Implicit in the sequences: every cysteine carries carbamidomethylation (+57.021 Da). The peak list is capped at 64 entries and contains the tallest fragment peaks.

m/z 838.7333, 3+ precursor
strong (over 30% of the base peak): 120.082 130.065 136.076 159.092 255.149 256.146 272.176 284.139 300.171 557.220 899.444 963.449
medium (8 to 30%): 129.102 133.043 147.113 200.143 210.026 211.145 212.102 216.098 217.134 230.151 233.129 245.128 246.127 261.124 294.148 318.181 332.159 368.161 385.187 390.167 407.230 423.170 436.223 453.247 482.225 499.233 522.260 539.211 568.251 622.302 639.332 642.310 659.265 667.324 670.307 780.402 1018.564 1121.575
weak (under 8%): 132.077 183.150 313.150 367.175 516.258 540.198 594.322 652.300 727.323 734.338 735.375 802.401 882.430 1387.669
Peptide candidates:
  WLYGFLPWTNCLPNTEDIM(ox)K [high, 90%]
PTMs: oxidation on M19 | Calculated monoisotopic mass: 2513.1759 Da | Precursor mass error: +0.8 ppm | Matched intensity: 60% | Bond coverage: 8 of 19 | Species: Homo sapiens | Stretches of unproven order: W1-L2, Y3-F5, P7-L12, P13-E16
Assignments: y1 at 147.113, y2 at 294.148, y3 at 407.230, y4 at 522.260, y8 at 963.449, y8++ at 482.225, b2 at 300.171, b5 at 667.324, b6 at 780.402, y1-H2O at 129.102, y2-CH4SO at 230.151, y6-H2O at 734.338, y6-NH3++ at 368.161, y8-CH4SO at 899.444, a2 at 272.176, a5 at 639.332, internal PNT at 313.150, internal GFL at 318.181, internal PWT-H2O at 367.175, internal PWT at 385.187, internal PWTN at 499.233, internal PNTED at 557.220, internal PWTNC at 659.265, internal PNTEDI at 670.307, F immonium at 120.082, C(cam) immonium at 133.043, Y immonium at 136.076, W immonium at 159.092

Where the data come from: The sample was obtained from Homo sapiens. Conditions of this sample: material: ejaculated spermatozoa. The sample was digested using trypsin. Precursors were fragmented using HCD.